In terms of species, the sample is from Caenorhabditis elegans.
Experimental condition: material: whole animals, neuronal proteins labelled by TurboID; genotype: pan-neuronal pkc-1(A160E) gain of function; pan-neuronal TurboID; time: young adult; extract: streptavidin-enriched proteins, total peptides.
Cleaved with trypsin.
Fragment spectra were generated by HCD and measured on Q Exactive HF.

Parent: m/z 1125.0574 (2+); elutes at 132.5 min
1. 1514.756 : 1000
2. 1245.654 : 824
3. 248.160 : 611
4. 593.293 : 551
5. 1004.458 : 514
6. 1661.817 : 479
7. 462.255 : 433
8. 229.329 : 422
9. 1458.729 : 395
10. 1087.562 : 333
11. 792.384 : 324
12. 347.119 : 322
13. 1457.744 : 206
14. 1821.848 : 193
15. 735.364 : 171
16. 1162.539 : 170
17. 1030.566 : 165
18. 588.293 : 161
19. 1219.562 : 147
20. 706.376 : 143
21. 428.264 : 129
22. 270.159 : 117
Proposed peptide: KIWC[Carbamidomethyl]FGPDGTGPNLLMDVTK, probability 0.99
PTMs: carbamidomethylation on C4
Formula: C101H157N25O29S2
Error: -0.8 ppm
Intensity explained: 88%
Backbone bonds with an ion: 11 of 19
From protein: Elongation factor 2 (eef-2, P29691)
Species: Caenorhabditis elegans
Residues whose order the peaks leave open: K1-W3, P7-D8, G9-T10, P12-L14, D17-V18, T19-K20
Labelled peaks: 248.160 -> y2, 347.119 -> int WC[Carbamidomethyl], 428.264 -> b3, 462.255 -> y4, 588.293 -> b4, 593.293 -> y5, 706.376 -> y6, 735.364 -> b5, 792.384 -> b6, 1004.458 -> b8, 1030.566 -> y9, 1087.562 -> y10, 1162.539 -> b10, 1219.562 -> b11, 1245.654 -> y12, 1457.744 -> y14, 1514.756 -> y15, 1661.817 -> y16, 1821.848 -> y17